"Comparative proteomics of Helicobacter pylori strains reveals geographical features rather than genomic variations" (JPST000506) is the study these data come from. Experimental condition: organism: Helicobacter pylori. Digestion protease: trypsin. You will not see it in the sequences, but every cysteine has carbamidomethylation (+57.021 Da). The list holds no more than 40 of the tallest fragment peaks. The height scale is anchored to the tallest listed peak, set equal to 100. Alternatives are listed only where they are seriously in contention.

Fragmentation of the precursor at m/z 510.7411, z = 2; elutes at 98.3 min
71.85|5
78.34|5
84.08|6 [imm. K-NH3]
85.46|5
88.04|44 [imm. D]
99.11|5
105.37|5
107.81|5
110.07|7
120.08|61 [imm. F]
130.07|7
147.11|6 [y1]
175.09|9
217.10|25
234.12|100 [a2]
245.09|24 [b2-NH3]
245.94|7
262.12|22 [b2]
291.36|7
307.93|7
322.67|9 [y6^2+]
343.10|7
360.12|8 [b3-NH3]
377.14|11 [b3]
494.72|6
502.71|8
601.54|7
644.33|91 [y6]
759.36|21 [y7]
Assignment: NFDPNNATK [0.90]
Modifications: none | Monoisotopic mass: 1019.4672 Da | Bond coverage: 3 of 8 | From protein: dCTP deaminase (dcd, O25136) | Neutral mass: 1019.468 Da